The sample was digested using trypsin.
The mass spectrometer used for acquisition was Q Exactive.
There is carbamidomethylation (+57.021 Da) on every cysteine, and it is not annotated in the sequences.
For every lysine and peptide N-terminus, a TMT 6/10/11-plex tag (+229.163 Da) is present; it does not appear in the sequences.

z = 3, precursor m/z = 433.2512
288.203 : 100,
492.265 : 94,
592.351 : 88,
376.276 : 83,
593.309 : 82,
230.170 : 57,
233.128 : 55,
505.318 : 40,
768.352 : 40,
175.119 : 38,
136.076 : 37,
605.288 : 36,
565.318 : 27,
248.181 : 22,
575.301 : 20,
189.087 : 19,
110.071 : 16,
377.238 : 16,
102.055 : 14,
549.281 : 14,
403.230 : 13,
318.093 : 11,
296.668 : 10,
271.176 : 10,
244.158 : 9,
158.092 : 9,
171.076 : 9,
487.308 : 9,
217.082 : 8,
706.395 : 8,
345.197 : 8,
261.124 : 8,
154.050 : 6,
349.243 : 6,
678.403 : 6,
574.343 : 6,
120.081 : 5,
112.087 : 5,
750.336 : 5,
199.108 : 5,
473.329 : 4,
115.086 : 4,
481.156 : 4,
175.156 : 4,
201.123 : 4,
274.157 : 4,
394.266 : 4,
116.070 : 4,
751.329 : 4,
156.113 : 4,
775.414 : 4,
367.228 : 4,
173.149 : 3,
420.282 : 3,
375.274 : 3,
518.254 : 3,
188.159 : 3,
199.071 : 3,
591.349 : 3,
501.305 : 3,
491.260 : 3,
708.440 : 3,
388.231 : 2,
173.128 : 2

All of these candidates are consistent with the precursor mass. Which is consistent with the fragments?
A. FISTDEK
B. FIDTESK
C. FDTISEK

C: FDTISEK.

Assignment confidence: 0.99
Assigned peaks: [(376.276, "y1"), (505.318, "y2"), (592.351, "y3"), (377.238, "b1"), (492.265, "b2"), (593.309, "b3"), (706.395, "b4"), (487.308, "y2-H2O"), (244.158, "y2-H2O++"), (574.343, "y3-H2O"), (575.301, "b3-H2O"), (775.414, "b5-H2O"), (349.243, "a1"), (565.318, "a3"), (678.403, "a4"), (173.128, "internal IS-CO"), (189.087, "internal DT-CO"), (199.071, "internal DT-H2O"), (201.123, "internal IS"), (217.082, "internal DT"), (102.055, "imm E"), (120.081, "imm F"), (230.170, "intact tag")]